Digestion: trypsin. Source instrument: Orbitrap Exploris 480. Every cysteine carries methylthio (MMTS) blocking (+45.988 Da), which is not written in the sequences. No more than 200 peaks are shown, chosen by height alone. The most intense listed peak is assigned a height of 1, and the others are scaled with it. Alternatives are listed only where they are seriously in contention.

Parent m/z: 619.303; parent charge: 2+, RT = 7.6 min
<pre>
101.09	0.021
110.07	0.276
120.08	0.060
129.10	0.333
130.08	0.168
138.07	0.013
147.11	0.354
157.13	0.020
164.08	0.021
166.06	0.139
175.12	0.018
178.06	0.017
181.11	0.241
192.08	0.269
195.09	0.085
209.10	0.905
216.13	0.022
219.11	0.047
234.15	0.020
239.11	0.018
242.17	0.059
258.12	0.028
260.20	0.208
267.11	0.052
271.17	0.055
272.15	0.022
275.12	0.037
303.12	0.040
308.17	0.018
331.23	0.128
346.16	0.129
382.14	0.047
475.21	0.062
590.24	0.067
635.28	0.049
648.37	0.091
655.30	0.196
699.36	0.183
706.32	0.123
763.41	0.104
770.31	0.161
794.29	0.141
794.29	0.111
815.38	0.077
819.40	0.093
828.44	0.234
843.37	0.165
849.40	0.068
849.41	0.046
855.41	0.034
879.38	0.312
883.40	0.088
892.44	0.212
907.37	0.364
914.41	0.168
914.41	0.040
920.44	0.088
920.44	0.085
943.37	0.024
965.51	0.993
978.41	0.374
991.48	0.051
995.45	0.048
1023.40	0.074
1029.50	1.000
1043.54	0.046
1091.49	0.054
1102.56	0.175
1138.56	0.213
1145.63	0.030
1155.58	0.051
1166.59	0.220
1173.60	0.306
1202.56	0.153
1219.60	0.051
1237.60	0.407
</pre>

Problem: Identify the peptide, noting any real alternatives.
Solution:
1) AHHEDM(+15.99)GLALK | 99%

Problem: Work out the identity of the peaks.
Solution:
imm(H): 110.07
y1-H2O: 129.10
y1-NH3: 130.08
y1: 147.11
a2: 181.11
b2: 209.10
int. HE-CO: 239.11
y2: 260.20
int. HE: 267.11
int. HH: 275.12
b3: 346.16
int. HED: 382.14
b4: 475.21
b5: 590.24
y6: 648.37
y7: 763.41
b7: 794.29
y8-CH4SO: 828.44
b8-CH4SO: 843.37
a8: 879.38
y8: 892.44
b8: 907.37
b9-CH4SO: 914.41
y9-CH4SO: 965.51
b9: 978.41
y9: 1029.50
b10: 1091.49
y10-CH4SO: 1102.56
p: 1237.60